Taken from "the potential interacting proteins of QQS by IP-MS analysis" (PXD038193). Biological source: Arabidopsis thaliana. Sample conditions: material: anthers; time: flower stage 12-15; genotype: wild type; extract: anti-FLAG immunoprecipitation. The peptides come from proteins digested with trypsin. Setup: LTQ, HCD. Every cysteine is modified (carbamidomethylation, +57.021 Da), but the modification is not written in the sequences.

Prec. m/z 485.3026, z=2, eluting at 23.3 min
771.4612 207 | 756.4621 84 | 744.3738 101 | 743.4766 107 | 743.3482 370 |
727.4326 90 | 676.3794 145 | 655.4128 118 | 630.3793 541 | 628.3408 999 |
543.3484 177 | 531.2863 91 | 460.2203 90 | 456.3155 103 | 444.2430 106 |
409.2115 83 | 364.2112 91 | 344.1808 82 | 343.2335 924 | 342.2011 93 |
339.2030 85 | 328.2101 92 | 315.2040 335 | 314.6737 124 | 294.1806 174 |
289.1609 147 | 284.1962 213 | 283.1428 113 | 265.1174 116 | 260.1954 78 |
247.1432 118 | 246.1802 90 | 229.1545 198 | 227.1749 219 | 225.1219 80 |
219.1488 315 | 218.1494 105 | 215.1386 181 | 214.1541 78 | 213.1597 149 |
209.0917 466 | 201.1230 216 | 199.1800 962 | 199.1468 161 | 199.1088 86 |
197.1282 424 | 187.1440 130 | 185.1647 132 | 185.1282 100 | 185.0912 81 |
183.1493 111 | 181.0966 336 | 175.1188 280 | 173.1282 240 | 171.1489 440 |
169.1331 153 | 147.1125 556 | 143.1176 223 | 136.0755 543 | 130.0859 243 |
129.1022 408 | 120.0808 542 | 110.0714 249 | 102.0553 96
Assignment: VVTEILPAK
Match probability: 0.95
Could also be: none
Modified residues: none; Molecular formula: C45H80N10O13; Intensity explained: 20%; Backbone bonds with an ion: 4 of 8; Observed mass: 968.591 Da; Order not fixed by the main ion series: T3-L6
Annotated peaks:
102.06 → Imm-E
129.10 → y1-H2O
130.09 → y1-NH3
147.11 → y1
171.15 → a2
199.15 → b2
201.12 → y2-NH3
218.15 → y2
315.20 → y3
655.41 → b6
771.46 → y7
Apparently also in the isolation window: EPLSSIPVK, 2+, precursor 485.29. Ions: y2 246.18, y3 343.23, y4 456.32, y5 543.35, y6 630.38